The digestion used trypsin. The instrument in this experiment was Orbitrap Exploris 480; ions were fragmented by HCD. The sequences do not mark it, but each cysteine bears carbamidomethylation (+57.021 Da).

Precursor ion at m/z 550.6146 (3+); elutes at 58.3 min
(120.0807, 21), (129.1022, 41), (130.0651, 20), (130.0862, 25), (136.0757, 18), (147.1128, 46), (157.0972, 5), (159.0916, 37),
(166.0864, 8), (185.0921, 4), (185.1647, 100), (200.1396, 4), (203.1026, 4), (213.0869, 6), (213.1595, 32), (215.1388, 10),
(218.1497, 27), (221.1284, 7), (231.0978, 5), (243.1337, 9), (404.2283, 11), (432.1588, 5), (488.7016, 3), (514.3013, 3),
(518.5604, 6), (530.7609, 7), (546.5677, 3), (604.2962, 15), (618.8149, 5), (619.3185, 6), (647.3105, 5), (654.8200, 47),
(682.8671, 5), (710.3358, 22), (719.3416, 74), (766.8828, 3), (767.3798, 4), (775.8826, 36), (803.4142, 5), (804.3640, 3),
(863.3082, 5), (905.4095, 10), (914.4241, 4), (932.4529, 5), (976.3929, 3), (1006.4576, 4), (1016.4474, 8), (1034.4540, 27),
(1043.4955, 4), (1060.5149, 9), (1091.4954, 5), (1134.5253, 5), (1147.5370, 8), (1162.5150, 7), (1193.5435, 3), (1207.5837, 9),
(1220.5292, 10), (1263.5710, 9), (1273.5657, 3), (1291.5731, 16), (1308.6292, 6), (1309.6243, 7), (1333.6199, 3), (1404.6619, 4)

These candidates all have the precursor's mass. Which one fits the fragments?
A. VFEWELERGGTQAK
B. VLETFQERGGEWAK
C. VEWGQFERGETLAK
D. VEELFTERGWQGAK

B, VLETFQERGGEWAK. Matching the b and y ions to the spectrum gives 3 for A, 15 for B, 3 for C and 3 for D.

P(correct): 99%
Annotation: 147.1128: y1+, 218.1497: y2+, 404.2283: y3+, 647.3105: y6+, 803.4142: y7+, 932.4529: y8+, 1060.5149: y9+, 530.7609: y9++, 1207.5837: y10+, 604.2962: y10++, 1308.6292: y11+, 654.8200: y11++, 719.3416: y12++, 775.8826: y13++, 213.1595: b2+, 129.1022: y1-H2O+, 130.0862: y1-NH3+, 200.1396: y2-H2O+, 710.3358: y12-H2O++, 766.8828: y13-H2O++, 185.1647: a2+, 203.1026: internal-ET-CO, 213.0869: internal-ET-H2O, 215.1388: internal-LE-CO, 231.0978: internal-ET, 243.1337: internal-LE, 120.0807: immonium F, 159.0916: immonium W, 767.3798: y13-H2O++ M+1, 1309.6243: y11+ M+1